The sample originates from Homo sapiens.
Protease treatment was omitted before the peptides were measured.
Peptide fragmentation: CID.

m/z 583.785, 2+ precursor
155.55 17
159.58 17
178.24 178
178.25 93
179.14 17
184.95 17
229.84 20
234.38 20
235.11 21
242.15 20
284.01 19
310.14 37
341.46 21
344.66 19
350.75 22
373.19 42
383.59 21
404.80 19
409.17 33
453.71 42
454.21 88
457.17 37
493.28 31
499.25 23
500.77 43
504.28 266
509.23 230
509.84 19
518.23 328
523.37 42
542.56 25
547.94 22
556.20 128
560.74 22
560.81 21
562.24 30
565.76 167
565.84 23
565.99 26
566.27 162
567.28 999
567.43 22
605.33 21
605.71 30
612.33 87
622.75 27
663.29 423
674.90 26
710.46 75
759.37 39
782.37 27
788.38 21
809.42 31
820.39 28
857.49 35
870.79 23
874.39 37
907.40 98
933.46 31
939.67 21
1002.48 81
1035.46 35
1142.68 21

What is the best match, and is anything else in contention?
#1 HYFNTPFQL	99%

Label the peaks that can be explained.
y(2)-H2O+ at 242.15; int PFQ at 373.19; b(7)++ at 454.21; y(4)+ at 504.28; b(8)-H2O++ at 509.23; b(8)++ at 518.23; b(4)+ at 562.24; y(5)+ at 605.33; b(5)+ at 663.29; b(7)+ at 907.40; b(8)+ at 1035.46

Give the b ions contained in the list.
b4, b5, b7 and b8.

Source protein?
Protein phosphatase PTC7 homolog (PPTC7, Q8NI37), residues 178 to 186.

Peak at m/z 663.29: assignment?
The peak at m/z 663.29 is assigned to b(5)+, which represents the first 5 residues (HYFNT), charge 1+.

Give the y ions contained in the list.
y4 and y5.